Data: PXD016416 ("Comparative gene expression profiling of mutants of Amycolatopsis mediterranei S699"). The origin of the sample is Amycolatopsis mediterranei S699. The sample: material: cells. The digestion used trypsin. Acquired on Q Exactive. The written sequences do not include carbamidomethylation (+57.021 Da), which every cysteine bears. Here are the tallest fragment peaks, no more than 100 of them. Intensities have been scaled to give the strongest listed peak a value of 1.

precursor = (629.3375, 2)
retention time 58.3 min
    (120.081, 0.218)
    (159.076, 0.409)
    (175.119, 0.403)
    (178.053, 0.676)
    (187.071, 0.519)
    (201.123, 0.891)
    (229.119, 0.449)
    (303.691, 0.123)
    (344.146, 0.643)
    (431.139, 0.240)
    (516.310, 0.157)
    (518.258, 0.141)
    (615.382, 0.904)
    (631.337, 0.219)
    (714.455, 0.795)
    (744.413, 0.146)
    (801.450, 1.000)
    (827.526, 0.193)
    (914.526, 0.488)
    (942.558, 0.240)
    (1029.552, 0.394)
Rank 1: DLDLGLLDEVR
Probability correct: 99%
Mods: none; Molecular formula: C54H92N14O20; Calculated monoisotopic mass: 1256.6612 Da; Intensity explained: 52%; Bonds covered: 7 of 10; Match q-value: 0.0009; Organism: Amycolatopsis mediterranei; Neutral mass: 1256.660 Da; Order taken from the database: D1-L2, D8-V10
Peaks accounted for:
801.45 y7
201.12 a2
344.15 b3
914.53 y8
229.12 b2
175.12 y1
1029.55 y9
631.34 y5
744.41 y6
518.26 y4
Likely also present: DAEDLVVEVLR [z=2] - b2 187.07, b4 431.14, y5 615.38, y6 714.46, y8 942.56